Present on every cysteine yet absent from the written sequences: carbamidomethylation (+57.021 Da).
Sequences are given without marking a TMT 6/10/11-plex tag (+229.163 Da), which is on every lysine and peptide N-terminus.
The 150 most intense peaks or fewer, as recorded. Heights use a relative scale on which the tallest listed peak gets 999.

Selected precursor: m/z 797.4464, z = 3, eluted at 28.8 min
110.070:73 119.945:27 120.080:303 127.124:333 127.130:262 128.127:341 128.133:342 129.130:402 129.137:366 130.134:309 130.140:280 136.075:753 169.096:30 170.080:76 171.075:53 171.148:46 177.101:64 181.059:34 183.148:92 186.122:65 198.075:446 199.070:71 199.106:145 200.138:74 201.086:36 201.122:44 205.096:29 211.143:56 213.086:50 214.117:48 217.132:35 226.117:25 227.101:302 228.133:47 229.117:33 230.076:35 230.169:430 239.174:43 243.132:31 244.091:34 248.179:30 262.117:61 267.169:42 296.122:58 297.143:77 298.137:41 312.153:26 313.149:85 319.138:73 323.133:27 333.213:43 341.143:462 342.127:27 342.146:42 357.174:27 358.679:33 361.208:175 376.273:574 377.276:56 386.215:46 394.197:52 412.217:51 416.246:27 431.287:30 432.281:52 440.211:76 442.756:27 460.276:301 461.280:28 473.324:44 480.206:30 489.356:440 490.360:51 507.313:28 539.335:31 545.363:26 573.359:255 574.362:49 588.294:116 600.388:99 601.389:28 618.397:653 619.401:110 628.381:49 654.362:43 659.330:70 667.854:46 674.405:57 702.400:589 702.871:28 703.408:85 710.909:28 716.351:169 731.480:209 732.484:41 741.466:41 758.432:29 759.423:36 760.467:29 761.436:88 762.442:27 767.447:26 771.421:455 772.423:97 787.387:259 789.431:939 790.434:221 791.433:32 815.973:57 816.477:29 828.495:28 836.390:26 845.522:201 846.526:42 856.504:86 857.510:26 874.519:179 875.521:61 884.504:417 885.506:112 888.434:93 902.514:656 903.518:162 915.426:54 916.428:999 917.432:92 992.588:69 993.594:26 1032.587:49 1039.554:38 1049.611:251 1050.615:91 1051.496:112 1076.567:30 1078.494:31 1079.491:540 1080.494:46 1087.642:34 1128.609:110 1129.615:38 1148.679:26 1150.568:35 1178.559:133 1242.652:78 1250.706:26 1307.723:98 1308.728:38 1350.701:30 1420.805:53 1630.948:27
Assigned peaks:
imm. F 120.080
reporter ion 127.124
reporter ion 127.130
reporter ion 128.127
reporter ion 128.133
reporter ion 129.130
reporter ion 129.137
reporter ion 130.134
reporter ion 130.140
internal GF-28 177.101
internal LP-28 183.148
internal NV-28 186.122
internal PE-28 199.106
internal NI-28 200.138
internal SL 201.122
internal GF 205.096
internal LP 211.143
internal NV 214.117
internal PE 227.101
internal NI 228.133
whole tag 230.169
internal LE 243.132
internal EN 244.091
internal FN 262.117
internal GFN 319.138
internal PEN-18 323.133
a1 333.213
internal PEN 341.143
internal PEN 13C 342.146
internal NIE 357.174
b1 361.208
y1 376.273
y1 13C 377.276
a2 432.281
internal PENV 440.211
b2 460.276
b2 13C 461.280
y2 489.356
y2 13C 490.360
a3 545.363
b3 573.359
b3 13C 574.362
y3-18 600.388
y3-18 13C 601.389
y3 618.397
y3 13C 619.401
a4 674.405
b4 702.400
b4 13C 703.408
y4 731.480
y4 13C 732.484
a5 761.436
a5 13C 762.442
b5-18 771.421
b5-18 13C 772.423
b5 789.431
b5 13C 790.434
b5 13C2 791.433
y5-17 828.495
y5 845.522
y5 13C 846.526
a6 874.519
a6 13C 875.521
b6-18 884.504
b6-18 13C 885.506
b6 902.514
b6 13C 903.518
y6 992.588
y6 13C 993.594
y7-17 1032.587
y7 1049.611
y7 13C 1050.615
b8 1128.609
b8 13C 1129.615
y8 1148.679
b9 1242.652
Rank 1: MVLESLPENVGFNIEIK (prob. 99%)
Molecular formula: C103[13C]8H182N22[15N]2O31S; Calculated mass: 2389.3333 Da; Mass error: -6.6 ppm; Bonds covered: 15 of 16; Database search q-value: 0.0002; Observed mass: 2389.317 Da; Order not shown by the fragments: P7-E8

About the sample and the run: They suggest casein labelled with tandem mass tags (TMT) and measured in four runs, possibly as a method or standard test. Protein digestion was performed with trypsin. Fragmentation by HCD.